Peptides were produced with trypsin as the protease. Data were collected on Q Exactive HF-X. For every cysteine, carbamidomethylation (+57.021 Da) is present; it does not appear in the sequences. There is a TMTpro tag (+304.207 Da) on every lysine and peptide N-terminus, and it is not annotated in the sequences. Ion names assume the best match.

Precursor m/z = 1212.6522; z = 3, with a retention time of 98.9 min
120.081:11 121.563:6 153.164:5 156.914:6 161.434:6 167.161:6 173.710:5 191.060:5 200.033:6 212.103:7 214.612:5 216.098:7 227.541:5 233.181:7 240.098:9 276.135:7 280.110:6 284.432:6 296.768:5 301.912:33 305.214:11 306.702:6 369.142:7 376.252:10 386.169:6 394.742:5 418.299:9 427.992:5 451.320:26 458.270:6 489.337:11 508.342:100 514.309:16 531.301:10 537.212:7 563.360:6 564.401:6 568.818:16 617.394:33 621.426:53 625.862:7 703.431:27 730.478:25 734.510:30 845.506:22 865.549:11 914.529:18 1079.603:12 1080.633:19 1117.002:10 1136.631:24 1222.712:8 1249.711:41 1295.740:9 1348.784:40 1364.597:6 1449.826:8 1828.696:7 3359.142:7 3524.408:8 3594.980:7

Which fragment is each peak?
m/z 120.081: imm. F
m/z 216.098: SQ internal
m/z 276.135: FQ internal
m/z 305.214: intact tag
m/z 376.252: b1
m/z 386.169: QQE internal
m/z 451.320: y1
m/z 489.337: b2
m/z 508.342: y2
m/z 537.212: TCFQ internal
m/z 617.394: b3
m/z 621.426: y3
m/z 730.478: b4
m/z 734.510: y4
m/z 845.506: b5
m/z 865.549: y5
m/z 914.529: b6-18
m/z 1079.603: b7
m/z 1080.633: y7
m/z 1136.631: b8
m/z 1249.711: b9
m/z 1348.784: b10
m/z 1449.826: b11

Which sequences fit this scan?
ALQIDSFGLVTCFQQESLDVSQMILGK - confident